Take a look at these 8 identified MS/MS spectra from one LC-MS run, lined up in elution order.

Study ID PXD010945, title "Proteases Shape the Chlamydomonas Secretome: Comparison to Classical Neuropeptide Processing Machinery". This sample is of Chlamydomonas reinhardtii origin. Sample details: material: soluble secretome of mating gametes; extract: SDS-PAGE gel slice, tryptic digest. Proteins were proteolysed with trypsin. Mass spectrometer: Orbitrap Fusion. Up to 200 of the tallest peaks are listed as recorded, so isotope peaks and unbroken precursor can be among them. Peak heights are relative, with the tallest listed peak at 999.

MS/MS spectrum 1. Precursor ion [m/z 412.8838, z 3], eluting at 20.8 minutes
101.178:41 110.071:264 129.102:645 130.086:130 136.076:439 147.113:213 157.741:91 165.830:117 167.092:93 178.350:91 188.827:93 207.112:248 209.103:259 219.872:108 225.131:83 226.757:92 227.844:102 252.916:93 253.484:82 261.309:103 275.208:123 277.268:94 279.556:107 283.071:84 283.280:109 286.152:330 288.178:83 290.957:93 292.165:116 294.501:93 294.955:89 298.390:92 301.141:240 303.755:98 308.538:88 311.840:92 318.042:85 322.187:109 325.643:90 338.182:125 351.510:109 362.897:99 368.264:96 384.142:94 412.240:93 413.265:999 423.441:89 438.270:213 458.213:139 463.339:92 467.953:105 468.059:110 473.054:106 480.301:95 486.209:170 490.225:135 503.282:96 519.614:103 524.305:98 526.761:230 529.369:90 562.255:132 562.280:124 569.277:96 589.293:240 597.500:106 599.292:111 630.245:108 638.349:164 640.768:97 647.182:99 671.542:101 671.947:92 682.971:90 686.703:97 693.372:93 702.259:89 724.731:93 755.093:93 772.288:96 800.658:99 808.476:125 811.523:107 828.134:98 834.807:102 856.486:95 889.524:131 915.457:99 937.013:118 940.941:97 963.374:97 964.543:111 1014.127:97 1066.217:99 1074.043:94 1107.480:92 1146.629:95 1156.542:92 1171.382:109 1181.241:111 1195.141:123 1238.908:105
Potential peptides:
* IAHNYAEYKK, high, 99%
Precursor mass error: -0.2 ppm
Species: Chlamydomonas reinhardtii
Measured neutral mass: 1235.630 Da
Assignments:
* 147.113 = y1 +K
* 275.208 = y2 +K
* 438.270 = y3 +Y
* 638.349 = y5 +AE
* 915.457 = y7 +NY
* 526.761 = y8^2 +H
* 351.510 = y8^3
* 562.280 = y9^2 +A
* 322.187 = b3 +IAH
* 599.292 = b5 +NY
* 129.102 = y1-H2O
* 130.086 = y1-NH3
* 110.071 = Imm-H
* 136.076 = Imm-Y

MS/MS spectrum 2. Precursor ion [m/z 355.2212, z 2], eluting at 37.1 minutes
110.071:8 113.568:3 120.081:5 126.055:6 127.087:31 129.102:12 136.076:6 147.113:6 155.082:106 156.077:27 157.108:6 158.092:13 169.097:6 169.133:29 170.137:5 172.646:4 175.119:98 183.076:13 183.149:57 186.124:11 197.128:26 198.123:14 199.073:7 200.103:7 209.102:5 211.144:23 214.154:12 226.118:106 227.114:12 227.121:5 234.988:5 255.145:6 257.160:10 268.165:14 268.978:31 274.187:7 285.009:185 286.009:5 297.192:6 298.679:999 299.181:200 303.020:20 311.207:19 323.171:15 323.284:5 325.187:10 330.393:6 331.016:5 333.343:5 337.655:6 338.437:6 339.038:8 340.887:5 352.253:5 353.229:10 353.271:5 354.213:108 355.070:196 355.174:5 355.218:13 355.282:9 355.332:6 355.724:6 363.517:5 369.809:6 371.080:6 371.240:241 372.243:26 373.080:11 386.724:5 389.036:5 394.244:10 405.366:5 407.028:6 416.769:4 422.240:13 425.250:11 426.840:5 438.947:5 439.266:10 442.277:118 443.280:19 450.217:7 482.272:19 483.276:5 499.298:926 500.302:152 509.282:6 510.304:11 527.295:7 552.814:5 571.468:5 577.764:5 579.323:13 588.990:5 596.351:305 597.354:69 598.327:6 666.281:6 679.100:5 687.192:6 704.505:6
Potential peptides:
* LPGAPVR, high, 99%
Precursor mass error: -0.6 ppm
Species: Chlamydomonas reinhardtii
Measured neutral mass: 708.428 Da
Assignments:
* 175.119 = y1 +R
* 274.187 = y2 +V
* 371.240 = y3 +P
* 442.277 = y4 +A
* 499.298 = y5 +G
* 596.351 = y6 +P
* 298.679 = y6^2
* 211.144 = b2 +LP
* 268.165 = b3 +G
* 157.108 = y1-H2O
* 158.092 = y1-NH3
* 257.160 = y2-NH3
* 353.229 = y3-H2O
* 425.250 = y4-NH3
* 482.272 = y5-NH3
* 579.323 = y6-NH3
* 183.149 = a2
* 127.087 = PG-CO internal
* 155.082 = PG internal
* 169.097 = AP internal
* 169.133 = PV-CO internal
* 197.128 = PV internal
* 226.118 = PGA internal
* 323.171 = PGAP internal
* 325.187 = GAPV internal
* 422.240 = PGAPV internal
* 170.137 = PV-CO internal M+1
* 227.121 = PGA internal M+1
* 299.181 = y6^2 M+1
* 372.243 = y3 M+1
* 443.280 = y4 M+1
* 483.276 = y5-NH3 M+1
* 500.302 = y5 M+1
* 597.354 = y6 M+1

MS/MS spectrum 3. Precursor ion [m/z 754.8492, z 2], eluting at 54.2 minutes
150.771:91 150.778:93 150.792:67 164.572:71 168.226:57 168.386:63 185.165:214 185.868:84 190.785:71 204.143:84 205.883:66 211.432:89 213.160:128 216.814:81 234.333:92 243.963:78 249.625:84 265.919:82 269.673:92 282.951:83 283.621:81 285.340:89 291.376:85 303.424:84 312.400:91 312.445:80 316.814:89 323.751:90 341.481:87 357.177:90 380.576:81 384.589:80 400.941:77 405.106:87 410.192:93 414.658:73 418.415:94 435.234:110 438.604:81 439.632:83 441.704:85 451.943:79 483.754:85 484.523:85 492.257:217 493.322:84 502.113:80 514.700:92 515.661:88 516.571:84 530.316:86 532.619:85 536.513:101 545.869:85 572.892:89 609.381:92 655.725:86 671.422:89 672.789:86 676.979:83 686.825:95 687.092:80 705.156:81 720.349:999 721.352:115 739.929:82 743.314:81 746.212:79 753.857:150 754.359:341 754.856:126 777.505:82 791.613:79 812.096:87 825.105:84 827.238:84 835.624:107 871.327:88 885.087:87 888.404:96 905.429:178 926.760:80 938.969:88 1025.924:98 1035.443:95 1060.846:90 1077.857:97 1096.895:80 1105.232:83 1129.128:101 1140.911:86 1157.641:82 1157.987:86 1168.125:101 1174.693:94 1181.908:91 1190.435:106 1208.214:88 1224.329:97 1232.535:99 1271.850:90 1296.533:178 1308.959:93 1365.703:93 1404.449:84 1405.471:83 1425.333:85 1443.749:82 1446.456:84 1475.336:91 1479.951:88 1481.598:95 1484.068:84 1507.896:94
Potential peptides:
* LVDEM(+15.99)GQPMGPYR, fairly high, 90%
Precursor mass error: +2.6 ppm
Species: Chlamydomonas reinhardtii
Measured neutral mass: 1507.684 Da
Assignments:
* 435.234 = y3 +PYR
* 492.257 = y4 +G
* 720.349 = y6 +PM
* 905.429 = y8 +GQ
* 1296.533 = y11 +DEM(+15.99)
* 213.160 = b2 +LV
* 888.404 = y8-NH3
* 1035.443 = y9-NH3
* 1232.535 = y11-CH4SO
* 185.165 = a2
* 721.352 = y6 M+1

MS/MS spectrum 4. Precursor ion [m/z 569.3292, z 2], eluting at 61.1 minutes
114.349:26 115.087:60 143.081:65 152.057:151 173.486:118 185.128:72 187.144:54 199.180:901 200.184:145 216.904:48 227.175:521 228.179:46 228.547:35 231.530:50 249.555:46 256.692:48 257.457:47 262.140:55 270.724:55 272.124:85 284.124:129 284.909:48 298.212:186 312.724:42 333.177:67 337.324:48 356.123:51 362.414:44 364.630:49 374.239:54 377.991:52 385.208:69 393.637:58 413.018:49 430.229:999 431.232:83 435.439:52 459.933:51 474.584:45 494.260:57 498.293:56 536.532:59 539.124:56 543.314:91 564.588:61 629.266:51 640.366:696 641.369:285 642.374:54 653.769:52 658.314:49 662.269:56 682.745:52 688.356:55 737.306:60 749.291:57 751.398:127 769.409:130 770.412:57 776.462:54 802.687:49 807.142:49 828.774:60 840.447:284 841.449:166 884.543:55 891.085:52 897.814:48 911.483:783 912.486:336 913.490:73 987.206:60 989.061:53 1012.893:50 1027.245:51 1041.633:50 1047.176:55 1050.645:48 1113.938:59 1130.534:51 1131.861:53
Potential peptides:
* LLAAEPLPADK, high, 99%
Precursor mass error: -0.2 ppm
Measured neutral mass: 1136.644 Da
Assignments:
* 262.140 = y2 +DK
* 333.177 = y3 +A
* 430.229 = y4 +P
* 543.314 = y5 +L
* 640.366 = y6 +P
* 769.409 = y7 +E
* 385.208 = y7^2
* 840.447 = y8 +A
* 911.483 = y9 +A
* 227.175 = b2 +LL
* 298.212 = b3 +A
* 498.293 = b5 +AE
* 751.398 = y7-H2O
* 199.180 = a2
* 115.087 = AA-CO internal
* 143.081 = AA internal
* 185.128 = LA internal
* 272.124 = AAE internal
* 284.124 = PAD internal
* 494.260 = PLPAD internal
* 200.184 = a2 M+1
* 228.179 = b2 M+1
* 431.232 = y4 M+1
* 641.369 = y6 M+1
* 642.374 = y6 M+2
* 770.412 = y7 M+1
* 841.449 = y8 M+1
* 912.486 = y9 M+1
* 913.490 = y9 M+2

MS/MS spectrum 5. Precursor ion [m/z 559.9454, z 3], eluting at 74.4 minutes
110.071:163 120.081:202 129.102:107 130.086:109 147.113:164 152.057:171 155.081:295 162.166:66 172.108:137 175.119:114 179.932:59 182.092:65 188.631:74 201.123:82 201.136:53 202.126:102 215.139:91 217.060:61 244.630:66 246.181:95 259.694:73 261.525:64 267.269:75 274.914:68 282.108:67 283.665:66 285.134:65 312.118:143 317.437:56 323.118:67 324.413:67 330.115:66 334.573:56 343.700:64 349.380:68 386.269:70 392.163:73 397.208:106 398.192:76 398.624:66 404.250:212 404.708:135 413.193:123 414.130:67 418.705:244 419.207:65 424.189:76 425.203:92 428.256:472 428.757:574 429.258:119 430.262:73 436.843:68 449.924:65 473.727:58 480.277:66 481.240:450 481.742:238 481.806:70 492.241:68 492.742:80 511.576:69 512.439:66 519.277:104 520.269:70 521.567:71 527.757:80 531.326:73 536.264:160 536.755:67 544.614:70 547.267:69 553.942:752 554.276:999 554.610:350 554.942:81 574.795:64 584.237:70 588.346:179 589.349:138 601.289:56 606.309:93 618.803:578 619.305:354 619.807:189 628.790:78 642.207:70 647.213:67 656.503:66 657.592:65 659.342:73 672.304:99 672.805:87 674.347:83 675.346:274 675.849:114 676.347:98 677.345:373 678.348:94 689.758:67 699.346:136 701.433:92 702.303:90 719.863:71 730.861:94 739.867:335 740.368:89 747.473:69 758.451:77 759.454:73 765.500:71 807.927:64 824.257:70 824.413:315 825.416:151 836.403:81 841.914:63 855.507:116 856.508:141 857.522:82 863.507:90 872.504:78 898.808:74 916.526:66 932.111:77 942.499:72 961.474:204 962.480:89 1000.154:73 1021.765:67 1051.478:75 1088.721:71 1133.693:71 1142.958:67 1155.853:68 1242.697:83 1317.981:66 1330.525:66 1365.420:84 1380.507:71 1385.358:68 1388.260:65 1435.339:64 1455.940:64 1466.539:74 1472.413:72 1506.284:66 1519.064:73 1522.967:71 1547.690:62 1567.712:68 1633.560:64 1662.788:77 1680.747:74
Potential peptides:
* QAEIFQHFASDSAVK, high, 99%
Precursor mass error: -0.9 ppm
Species: Chlamydomonas reinhardtii
Measured neutral mass: 1676.814 Da
Assignments:
* 147.113 = y1 +K
* 246.181 = y2 +V
* 404.250 = y4 +SA
* 519.277 = y5 +D
* 606.309 = y6 +S
* 677.345 = y7 +A
* 824.413 = y8 +F
* 961.474 = y9 +H
* 481.240 = y9^2
* 618.803 = y11^2 +FQ
* 675.346 = y12^2 +I
* 739.867 = y13^2 +E
* 129.102 = y1-H2O
* 130.086 = y1-NH3
* 536.264 = y10-H2O^2
* 730.861 = y13-H2O^2
* 182.092 = b2-H2O
* 312.118 = b3-NH3
* 425.203 = b4-NH3
* 699.346 = b6-H2O
* 836.403 = b7-H2O
* 418.705 = b7-H2O^2
* 492.241 = b8-H2O^2
* 527.757 = b9-H2O^2
* 628.790 = b11-H2O^2
* 672.304 = b12-H2O^2
* 172.108 = a2
* 553.942 = precursor-H2O^3
* 285.134 = HF internal
* 413.193 = FQH internal
* 110.071 = Imm-H
* 120.081 = Imm-F
* 419.207 = b7-H2O^2 M+1
* 481.742 = y9^2 M+1
* 492.742 = b8-H2O^2 M+1
* 554.276 = precursor-H2O^3 M+1
* 554.610 = precursor-H2O^3 M+2
* 554.942 = precursor-H2O^3 M+3
* 619.305 = y11^2 M+1
* 619.807 = y11^2 M+2
* 672.805 = b12-H2O^2 M+1
* 675.849 = y12^2 M+1
* 676.347 = y12^2 M+2
* 678.348 = y7 M+1
* 740.368 = y13^2 M+1
* 825.416 = y8 M+1
* 962.480 = y9 M+1
Probably co-isolated: FDPGLGATLAR (2+), giving y1 175.119, y5 531.326, y6 588.346, y7 701.433, y8 758.451, y9 855.507

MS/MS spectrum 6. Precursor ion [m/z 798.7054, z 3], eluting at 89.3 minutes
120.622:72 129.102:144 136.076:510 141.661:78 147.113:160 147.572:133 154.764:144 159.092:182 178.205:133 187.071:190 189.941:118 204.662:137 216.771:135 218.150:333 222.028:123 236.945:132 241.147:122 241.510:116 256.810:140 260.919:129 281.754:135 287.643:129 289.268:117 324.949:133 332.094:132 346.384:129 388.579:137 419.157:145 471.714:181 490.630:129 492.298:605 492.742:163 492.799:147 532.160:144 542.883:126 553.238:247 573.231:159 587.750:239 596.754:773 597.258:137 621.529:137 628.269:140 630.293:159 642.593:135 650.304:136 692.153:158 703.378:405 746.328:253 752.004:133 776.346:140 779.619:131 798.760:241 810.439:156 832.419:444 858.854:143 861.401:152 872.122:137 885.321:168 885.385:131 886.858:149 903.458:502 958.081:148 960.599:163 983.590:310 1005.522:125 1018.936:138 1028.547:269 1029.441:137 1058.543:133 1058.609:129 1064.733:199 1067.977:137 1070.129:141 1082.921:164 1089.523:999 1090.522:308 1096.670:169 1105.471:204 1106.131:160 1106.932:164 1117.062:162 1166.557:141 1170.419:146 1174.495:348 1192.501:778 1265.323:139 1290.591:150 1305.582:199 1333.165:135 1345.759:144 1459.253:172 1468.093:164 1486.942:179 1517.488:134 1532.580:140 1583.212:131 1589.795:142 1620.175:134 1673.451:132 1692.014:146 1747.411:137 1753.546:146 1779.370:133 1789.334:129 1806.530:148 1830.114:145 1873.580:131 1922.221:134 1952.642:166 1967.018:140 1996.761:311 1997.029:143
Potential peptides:
* YGSWRPNEDSIGEAEGWEIAK, high, 99%
Precursor mass error: +0.8 ppm
Species: Chlamydomonas reinhardtii
Measured neutral mass: 2393.094 Da
Assignments:
* 147.113 = y1 +K
* 218.150 = y2 +A
* 703.378 = y6
* 832.419 = y7 +E
* 903.458 = y8 +A
* 1089.523 = y10 +GE
* 650.304 = b5
* 861.401 = b7 +PN
* 1105.471 = b9 +ED
* 553.238 = b9^2
* 1192.501 = b10 +S
* 596.754 = b10^2
* 1305.582 = b11 +I
* 746.328 = b13^2 +GE
* 129.102 = y1-H2O
* 1174.495 = b10-H2O
* 587.750 = b10-H2O^2
* 136.076 = Imm-Y
* 159.092 = Imm-W
* 597.258 = b10^2 M+1
* 1090.522 = y10 M+1

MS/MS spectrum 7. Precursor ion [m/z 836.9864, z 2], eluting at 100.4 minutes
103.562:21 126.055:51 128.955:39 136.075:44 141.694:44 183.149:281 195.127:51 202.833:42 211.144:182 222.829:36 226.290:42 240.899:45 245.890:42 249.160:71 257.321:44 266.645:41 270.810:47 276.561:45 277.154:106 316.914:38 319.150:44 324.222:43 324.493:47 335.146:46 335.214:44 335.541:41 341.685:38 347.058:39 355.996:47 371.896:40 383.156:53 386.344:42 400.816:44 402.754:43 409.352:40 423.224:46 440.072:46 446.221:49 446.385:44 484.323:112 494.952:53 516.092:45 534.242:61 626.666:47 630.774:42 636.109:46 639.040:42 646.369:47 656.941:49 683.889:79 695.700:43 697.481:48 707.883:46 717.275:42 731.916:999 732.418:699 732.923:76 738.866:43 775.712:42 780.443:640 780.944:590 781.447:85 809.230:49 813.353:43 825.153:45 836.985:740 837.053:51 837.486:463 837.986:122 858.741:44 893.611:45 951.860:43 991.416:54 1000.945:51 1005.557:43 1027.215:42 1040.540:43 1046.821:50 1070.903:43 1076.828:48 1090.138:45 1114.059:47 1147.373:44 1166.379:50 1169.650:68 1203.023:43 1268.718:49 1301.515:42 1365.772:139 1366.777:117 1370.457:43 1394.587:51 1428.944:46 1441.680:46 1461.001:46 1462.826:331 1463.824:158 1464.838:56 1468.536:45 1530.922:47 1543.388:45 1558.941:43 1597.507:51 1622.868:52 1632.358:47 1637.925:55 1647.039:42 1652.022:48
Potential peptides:
* LPPPVEESQVLPVLR, fairly high, 90%
Precursor mass error: +1.4 ppm
Species: Chlamydomonas reinhardtii
Measured neutral mass: 1671.958 Da
Assignments:
* 484.323 = y4
* 1169.650 = y10
* 1268.718 = y11 +V
* 1365.772 = y12 +P
* 1462.826 = y13 +P
* 731.916 = y13^2
* 780.443 = y14^2 +P
* 211.144 = b2 +LP
* 183.149 = a2
* 836.985 = precursor^2
* 423.224 = PPVE internal
* 732.418 = y13^2 M+1
* 732.923 = y13^2 M+2
* 780.944 = y14^2 M+1
* 781.447 = y14^2 M+2
* 837.486 = precursor^2 M+1
* 837.986 = precursor^2 M+2
* 1366.777 = y12 M+1
* 1463.824 = y13 M+1
* 1464.838 = y13 M+2

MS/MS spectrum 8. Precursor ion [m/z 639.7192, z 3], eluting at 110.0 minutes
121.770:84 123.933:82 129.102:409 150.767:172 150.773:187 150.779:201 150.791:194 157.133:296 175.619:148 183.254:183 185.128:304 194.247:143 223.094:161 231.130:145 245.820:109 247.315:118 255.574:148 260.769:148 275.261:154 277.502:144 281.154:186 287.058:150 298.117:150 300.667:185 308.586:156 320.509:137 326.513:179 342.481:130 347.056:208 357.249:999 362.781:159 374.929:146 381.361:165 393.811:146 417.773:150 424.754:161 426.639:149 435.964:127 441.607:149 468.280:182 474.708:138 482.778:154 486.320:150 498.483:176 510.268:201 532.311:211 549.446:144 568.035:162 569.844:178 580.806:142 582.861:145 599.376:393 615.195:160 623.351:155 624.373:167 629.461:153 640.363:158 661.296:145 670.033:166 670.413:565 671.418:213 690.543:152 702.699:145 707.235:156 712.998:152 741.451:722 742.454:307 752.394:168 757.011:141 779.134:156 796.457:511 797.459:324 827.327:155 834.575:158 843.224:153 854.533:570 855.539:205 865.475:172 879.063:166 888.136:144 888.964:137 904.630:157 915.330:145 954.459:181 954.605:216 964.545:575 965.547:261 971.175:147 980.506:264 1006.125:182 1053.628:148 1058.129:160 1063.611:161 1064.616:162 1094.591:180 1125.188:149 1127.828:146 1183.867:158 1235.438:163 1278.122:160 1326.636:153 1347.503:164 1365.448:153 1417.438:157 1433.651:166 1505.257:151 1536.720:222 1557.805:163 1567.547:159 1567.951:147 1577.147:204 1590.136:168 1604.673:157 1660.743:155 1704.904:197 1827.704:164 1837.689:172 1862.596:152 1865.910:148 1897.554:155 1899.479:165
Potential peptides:
* GVKPVLSDPAVLAALEPLK, fairly high, 90%
Precursor mass error: +0.6 ppm
Species: Chlamydomonas reinhardtii
Measured neutral mass: 1916.136 Da
Assignments:
* 357.249 = y3 +PLK
* 599.376 = y5 +LE
* 670.413 = y6 +A
* 741.451 = y7 +A
* 854.533 = y8 +L
* 796.457 = b8
* 964.545 = b10 +PA
* 482.778 = b10^2
* 1063.611 = b11 +V
* 532.311 = b11^2
* 624.373 = b13^2 +LA
* 468.280 = y4-H2O
* 129.102 = a2
* 671.418 = y6 M+1
* 742.454 = y7 M+1
* 797.459 = b8 M+1
* 855.539 = y8 M+1
* 965.547 = b10 M+1
* 1064.616 = b11 M+1